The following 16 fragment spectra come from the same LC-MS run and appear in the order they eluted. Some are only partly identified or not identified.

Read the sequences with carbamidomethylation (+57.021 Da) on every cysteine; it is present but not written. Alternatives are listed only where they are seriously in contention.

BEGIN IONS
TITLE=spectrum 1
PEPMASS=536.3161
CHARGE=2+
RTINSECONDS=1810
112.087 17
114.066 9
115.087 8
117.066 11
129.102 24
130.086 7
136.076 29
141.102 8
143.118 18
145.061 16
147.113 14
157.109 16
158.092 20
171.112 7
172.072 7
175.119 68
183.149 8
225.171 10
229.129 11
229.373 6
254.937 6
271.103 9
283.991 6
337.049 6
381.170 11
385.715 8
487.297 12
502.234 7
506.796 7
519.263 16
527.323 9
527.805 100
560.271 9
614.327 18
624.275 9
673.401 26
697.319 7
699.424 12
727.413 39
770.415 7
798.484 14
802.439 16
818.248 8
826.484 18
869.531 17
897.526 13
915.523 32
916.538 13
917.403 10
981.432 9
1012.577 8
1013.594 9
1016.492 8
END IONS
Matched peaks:
175.119 → y1 +R
673.401 → y7
802.439 → y8 +E
915.523 → y9 +L
614.327 → b6
727.413 → b7 +L
826.484 → b8 +V
897.526 → b9 +A
157.109 → y1-18
158.092 → y1-17
229.129 → y2-17
798.484 → a8
527.805 → precursor-17^2+
143.118 → internal GL-28
171.112 → internal GL
112.087 → Imm-R-17
Candidates, best first:
1. RLESAGLVAR - secure, 98%
Monoisotopic mass: 1070.6196 Da; Observed mass: 1070.618 Da

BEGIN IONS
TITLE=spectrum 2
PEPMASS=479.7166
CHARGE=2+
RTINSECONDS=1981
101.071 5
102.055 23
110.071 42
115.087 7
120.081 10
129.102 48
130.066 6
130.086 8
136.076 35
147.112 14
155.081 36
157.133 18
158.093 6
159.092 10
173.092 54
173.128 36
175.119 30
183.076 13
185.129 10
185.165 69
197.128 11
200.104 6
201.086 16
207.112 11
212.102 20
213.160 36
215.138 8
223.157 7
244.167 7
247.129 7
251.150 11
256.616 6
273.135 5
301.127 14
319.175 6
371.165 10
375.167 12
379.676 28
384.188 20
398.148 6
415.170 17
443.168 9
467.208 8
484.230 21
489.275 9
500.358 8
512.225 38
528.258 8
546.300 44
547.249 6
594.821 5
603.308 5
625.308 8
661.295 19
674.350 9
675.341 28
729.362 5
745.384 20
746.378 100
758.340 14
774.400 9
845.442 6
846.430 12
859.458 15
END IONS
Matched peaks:
247.129 → y2 +ID
384.188 → y3 +H
547.249 → y4 +Y
661.295 → y5 +N
758.340 → y6 +P
379.676 → y6^2+
201.086 → b2 +EA
371.165 → y6-17^2+
183.076 → b2-18
102.055 → a1
173.092 → a2
375.167 → internal PNY
415.170 → internal NYH
512.225 → internal PNYH
528.258 → internal NYHI
625.308 → internal PNYHI
110.071 → Imm-H
136.076 → Imm-Y
Candidates, best first:
1. EAPNYHID - probable, 85%
Monoisotopic mass: 957.4192 Da; Observed mass: 957.419 Da
Probably mixed in: VLAEGGLGSR (2+, m/z 479.77): y1 175.119, b2 213.160, y5 489.275, y6 546.300, y7 675.341, y8 746.378, y9 859.458

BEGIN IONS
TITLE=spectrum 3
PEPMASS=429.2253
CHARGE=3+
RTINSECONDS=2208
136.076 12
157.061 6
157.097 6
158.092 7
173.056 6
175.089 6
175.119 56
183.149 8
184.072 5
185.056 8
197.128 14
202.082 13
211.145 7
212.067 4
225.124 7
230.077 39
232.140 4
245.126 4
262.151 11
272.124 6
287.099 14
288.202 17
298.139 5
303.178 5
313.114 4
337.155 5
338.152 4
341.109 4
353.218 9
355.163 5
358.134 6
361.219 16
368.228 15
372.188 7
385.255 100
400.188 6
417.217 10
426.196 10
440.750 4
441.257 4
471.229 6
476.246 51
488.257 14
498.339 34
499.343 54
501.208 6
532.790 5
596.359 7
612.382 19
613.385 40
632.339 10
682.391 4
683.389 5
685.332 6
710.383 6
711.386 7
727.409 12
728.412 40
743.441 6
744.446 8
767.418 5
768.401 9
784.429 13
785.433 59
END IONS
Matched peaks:
175.119 → y1 +R
232.140 → y2 +G
303.178 → y3 +A
417.217 → y4 +N
488.257 → y5 +A
501.208 → b4
685.332 → b6 +IA
158.092 → y1-17
471.229 → y5-17
136.076 → Imm-Y
Candidates, best first:
1. YEHAIALANAGR - favoured, 80%
Observed mass: 1284.654 Da

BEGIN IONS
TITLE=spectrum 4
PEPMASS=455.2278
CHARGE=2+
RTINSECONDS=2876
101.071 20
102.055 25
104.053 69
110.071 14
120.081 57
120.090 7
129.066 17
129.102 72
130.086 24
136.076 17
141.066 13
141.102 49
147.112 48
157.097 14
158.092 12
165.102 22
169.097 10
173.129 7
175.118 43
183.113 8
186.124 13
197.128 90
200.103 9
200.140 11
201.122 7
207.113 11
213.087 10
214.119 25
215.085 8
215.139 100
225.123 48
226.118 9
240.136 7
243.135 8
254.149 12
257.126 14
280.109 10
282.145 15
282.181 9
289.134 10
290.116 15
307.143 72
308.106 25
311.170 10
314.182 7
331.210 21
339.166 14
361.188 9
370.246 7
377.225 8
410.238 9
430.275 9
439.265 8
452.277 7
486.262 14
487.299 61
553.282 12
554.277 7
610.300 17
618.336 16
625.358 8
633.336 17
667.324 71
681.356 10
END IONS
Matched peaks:
147.112 → y1 +K
307.143 → y2 +C
553.282 → y4 +VF
610.300 → y5 +G
667.324 → y6 +G
243.135 → b2 +EL
129.102 → y1-18
130.086 → y1-17
289.134 → y2-18
290.116 → y2-17
225.123 → b2-18
282.145 → b3-18
339.166 → b4-18
102.055 → a1
215.139 → a2
214.119 → internal GGV
361.188 → internal GGVF
120.081 → Imm-F
Candidates, best first:
1. ELGGVFCK - probable, 90%
Monoisotopic mass: 908.4426 Da; Observed mass: 908.441 Da

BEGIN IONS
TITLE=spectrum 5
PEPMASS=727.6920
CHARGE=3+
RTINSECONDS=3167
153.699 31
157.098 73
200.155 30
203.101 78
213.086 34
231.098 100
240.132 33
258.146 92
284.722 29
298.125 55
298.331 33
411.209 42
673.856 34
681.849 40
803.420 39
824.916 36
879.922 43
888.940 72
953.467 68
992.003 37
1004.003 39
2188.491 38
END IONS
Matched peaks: none made
Candidates, best first: unknown
Observed mass: 2180.054 Da

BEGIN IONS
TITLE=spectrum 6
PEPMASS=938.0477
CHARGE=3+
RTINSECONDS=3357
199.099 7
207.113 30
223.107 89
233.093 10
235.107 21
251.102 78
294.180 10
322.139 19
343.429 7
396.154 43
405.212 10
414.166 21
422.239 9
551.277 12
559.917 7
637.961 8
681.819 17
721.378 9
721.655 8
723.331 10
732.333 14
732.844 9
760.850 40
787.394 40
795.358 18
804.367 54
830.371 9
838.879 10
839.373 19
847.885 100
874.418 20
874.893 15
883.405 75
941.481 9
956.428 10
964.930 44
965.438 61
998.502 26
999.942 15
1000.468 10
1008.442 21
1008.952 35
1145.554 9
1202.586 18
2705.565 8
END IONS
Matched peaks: none made
Candidates, best first: not identified
Observed mass: 2811.121 Da

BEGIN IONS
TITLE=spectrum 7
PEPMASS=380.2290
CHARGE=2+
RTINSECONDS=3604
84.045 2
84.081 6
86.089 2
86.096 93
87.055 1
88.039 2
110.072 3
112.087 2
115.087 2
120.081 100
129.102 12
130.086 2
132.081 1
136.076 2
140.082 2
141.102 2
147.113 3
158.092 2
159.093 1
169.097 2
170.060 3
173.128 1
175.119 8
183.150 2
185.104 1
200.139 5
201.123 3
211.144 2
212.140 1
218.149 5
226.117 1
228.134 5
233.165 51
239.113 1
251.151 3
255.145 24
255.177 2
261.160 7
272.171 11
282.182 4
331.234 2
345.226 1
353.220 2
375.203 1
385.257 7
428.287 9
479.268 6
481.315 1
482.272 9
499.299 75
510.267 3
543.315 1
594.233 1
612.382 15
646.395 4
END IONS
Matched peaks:
175.119 → y1 +R
272.171 → y2 +P
385.257 → y3 +I
612.382 → y6 +AVG
375.203 → b4
158.092 → y1-17
255.145 → y2-17
183.150 → internal IP-28
211.144 → internal IP
228.134 → internal AVG
86.096 → Imm-L/I
112.087 → Imm-R-17
120.081 → Imm-F
Candidates, best first:
1. FAVGIPR - uncertain, 45%
Observed mass: 758.443 Da

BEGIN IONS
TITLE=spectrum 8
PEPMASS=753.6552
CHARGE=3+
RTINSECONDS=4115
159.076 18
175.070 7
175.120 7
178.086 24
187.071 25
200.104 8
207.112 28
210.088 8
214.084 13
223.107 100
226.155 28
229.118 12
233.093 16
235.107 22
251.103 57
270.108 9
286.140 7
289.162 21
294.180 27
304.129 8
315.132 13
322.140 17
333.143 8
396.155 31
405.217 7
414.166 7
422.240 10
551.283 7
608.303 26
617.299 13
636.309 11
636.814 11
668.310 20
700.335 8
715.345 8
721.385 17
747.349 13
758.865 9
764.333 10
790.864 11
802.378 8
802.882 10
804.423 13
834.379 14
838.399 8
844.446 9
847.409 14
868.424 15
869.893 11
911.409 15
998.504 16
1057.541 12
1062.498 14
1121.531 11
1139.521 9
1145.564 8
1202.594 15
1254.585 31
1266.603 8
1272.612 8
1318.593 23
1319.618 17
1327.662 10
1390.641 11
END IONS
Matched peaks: none made
Candidates, best first: unknown
Observed mass: 2257.944 Da
A peptide near this m/z would explain some peaks: GEVEETPKPGDPLFM[Oxidation]NVDNR (3+, m/z 754.02): y1 175.120, b2 187.071, b3 286.140, y2 289.162, y5 617.299, y6 764.333, y7 911.409, b11 1139.521, y12 1390.641

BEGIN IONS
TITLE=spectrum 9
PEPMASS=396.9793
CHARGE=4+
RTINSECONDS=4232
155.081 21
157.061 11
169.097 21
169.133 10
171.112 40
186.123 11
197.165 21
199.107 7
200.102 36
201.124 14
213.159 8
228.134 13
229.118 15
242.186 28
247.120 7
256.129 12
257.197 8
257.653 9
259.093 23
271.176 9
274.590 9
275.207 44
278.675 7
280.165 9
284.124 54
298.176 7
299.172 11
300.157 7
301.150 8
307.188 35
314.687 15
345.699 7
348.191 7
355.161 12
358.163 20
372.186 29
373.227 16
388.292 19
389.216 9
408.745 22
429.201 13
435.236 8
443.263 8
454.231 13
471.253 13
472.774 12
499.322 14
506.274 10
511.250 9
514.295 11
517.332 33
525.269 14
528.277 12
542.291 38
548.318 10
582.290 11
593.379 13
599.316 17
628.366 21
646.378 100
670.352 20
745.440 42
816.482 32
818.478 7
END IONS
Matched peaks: none made
Candidates, best first: unidentified
Observed mass: 1583.888 Da

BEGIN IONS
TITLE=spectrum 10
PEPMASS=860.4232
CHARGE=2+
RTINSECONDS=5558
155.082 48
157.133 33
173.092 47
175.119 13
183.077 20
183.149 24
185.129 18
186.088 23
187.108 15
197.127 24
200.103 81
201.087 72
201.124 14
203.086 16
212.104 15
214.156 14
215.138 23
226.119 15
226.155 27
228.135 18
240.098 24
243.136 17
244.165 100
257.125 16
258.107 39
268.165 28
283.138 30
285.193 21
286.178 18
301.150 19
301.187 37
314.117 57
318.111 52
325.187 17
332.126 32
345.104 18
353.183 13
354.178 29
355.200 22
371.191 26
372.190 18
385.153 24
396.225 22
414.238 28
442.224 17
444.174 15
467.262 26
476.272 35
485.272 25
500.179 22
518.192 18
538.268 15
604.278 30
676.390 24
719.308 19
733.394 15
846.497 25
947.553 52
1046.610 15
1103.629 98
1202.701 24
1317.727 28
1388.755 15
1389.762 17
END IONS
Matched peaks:
301.187 → y3 +PGK
444.174 → b5
187.108 → a2
Candidates, best first:
1. VDGGDVSVEVELGYPGK - uncertain, 45%
Observed mass: 1718.832 Da
Probably mixed in: EAMADVGVTGLTVTEVK (2+, m/z 860.45): b2 201.087, b3 332.126, y4 476.272, b5 518.192, y6 676.390, y8 846.497, y10 1046.610, y11 1103.629, y12 1202.701, y13 1317.727, y14 1388.755

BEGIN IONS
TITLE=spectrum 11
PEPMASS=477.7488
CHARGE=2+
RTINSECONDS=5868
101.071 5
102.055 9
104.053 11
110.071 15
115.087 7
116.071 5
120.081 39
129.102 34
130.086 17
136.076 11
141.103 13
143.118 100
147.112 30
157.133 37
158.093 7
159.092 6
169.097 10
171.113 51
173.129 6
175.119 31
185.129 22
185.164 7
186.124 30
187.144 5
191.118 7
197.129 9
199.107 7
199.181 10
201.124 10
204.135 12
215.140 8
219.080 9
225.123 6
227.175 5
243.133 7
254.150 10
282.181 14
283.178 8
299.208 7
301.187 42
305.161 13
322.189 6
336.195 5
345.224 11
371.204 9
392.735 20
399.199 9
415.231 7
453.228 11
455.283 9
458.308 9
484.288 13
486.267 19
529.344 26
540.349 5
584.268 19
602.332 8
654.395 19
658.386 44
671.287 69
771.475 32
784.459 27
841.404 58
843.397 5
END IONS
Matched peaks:
175.119 → y1 +R
322.189 → y2 +F
453.228 → y3 +M
584.268 → y4 +M
841.404 → y7 +GIS
171.113 → b2 +LG
158.093 → y1-17
305.161 → y2-17
143.118 → a2
104.053 → Imm-M
120.081 → Imm-F
Candidates, best first:
1. LGISMMFR - probable, 95%
Monoisotopic mass: 953.4827 Da; Observed mass: 953.483 Da
Probably mixed in: ALIEALGLR (2+, m/z 478.30): b2 185.129, y3 345.224, y4 458.308, y5 529.344, y6 658.386, y7 771.475

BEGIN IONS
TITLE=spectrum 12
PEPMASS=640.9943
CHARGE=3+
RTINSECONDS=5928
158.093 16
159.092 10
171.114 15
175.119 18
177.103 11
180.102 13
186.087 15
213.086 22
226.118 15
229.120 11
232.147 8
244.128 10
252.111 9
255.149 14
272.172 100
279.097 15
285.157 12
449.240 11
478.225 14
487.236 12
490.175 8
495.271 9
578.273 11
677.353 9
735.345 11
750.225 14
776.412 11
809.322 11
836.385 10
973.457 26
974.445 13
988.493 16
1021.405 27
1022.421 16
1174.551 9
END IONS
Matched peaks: none made
Candidates, best first: no peptide assigned
Observed mass: 1919.961 Da

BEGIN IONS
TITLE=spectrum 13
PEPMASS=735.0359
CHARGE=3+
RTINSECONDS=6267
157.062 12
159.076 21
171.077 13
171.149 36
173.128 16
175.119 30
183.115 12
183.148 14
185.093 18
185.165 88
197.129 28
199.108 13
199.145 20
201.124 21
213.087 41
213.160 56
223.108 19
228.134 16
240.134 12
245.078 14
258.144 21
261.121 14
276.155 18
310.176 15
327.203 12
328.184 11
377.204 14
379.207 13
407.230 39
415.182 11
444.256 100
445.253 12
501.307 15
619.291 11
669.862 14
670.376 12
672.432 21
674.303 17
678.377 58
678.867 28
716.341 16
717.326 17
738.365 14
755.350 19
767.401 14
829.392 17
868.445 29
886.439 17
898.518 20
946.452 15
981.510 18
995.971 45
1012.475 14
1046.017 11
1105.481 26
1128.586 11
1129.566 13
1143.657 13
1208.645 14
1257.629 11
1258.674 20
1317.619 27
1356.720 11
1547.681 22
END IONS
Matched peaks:
175.119 → y1 +R
444.256 → y4 +PAT
995.971 → y17^2+
213.160 → b2 +IV
868.445 → y8-18
185.165 → a2
328.184 → internal DLV
Candidates, best first:
1. IVVDEVRDEFDLVDDPATR - probable, 90%
Monoisotopic mass: 2202.0804 Da; Observed mass: 2202.086 Da

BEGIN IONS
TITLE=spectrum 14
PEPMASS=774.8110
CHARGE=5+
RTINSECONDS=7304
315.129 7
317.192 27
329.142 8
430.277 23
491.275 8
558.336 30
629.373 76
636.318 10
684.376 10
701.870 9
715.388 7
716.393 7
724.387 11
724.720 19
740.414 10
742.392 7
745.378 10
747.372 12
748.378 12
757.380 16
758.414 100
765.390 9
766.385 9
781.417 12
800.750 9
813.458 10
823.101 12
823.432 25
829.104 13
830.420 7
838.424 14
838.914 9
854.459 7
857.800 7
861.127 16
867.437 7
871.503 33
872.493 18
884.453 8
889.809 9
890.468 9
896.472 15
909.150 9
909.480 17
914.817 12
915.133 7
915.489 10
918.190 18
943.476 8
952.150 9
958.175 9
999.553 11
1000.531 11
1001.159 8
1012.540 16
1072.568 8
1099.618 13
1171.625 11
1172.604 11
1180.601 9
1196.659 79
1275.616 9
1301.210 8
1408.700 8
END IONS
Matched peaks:
317.192 → y3 +AAR
430.277 → y4 +I
558.336 → y5 +Q
629.373 → y6 +A
758.414 → y7 +E
871.503 → y8 +I
999.553 → y9 +Q
765.390 → y15^2+
1196.659 → b12
724.387 → b21^3+
829.104 → b25^3+
914.817 → b28^3+ +LSG
1000.531 → b30^3+ +EQ
740.414 → y7-18
854.459 → y8-17
491.275 → y9-18^2+
684.376 → y13-18^2+
315.129 → internal GEQ
724.720 → b21^3+ M+1
Candidates, best first:
1. ALGGTLGLLERDPHTFLQGGHVAGSLSGEQIEAQIAAR - probable, 90%
Monoisotopic mass: 3869.0184 Da; Observed mass: 3869.019 Da

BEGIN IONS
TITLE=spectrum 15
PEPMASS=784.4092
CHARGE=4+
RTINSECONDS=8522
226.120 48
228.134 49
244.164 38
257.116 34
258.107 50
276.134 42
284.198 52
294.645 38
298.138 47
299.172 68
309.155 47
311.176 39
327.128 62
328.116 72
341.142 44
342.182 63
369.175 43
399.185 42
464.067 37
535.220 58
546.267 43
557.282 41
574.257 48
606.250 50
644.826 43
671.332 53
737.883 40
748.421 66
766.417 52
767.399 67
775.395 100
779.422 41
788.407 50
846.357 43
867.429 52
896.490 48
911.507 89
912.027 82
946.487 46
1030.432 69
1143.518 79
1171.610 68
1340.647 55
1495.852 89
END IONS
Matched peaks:
244.164 → y5^2+
1495.852 → y14
748.421 → y14^2+
911.507 → y18^2+
341.142 → b3 +EPN
1030.432 → b9
1143.518 → b10 +L
535.220 → b5-18
606.250 → b6-18
226.120 → internal PAG
284.198 → internal LVA
299.172 → internal LNA
327.128 → internal PND
328.116 → internal PDD
Candidates, best first:
1. EPNDPAWYGLVAPAGTPDDVINKLNAAVVK - uncertain, 60%
Observed mass: 3133.608 Da

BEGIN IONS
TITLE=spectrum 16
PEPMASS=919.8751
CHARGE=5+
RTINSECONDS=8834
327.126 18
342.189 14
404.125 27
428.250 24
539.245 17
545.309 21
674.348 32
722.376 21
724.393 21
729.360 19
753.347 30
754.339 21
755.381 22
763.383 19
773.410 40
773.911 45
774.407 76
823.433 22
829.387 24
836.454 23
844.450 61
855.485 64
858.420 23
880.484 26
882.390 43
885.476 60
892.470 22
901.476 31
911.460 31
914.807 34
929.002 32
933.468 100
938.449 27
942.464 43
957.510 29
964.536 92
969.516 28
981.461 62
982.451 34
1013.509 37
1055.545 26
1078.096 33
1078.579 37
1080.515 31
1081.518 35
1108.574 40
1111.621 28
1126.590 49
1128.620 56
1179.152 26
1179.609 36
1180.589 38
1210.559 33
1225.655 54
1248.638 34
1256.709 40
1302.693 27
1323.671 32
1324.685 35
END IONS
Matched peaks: none made
Candidates, best first: no reliable match
Observed mass: 4594.339 Da

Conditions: Sample source (organism): Cupriavidus metallidurans CH34. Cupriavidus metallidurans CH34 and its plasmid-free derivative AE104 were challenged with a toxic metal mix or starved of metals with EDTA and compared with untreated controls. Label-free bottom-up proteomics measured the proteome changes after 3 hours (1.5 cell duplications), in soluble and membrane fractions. Sample details: medium: Tris-buffered mineral salt medium with sodium gluconate. Peptides were generated by digestion with trypsin. For these measurements the instrument was Orbitrap Exploris 480 and fragmentation was done by HCD.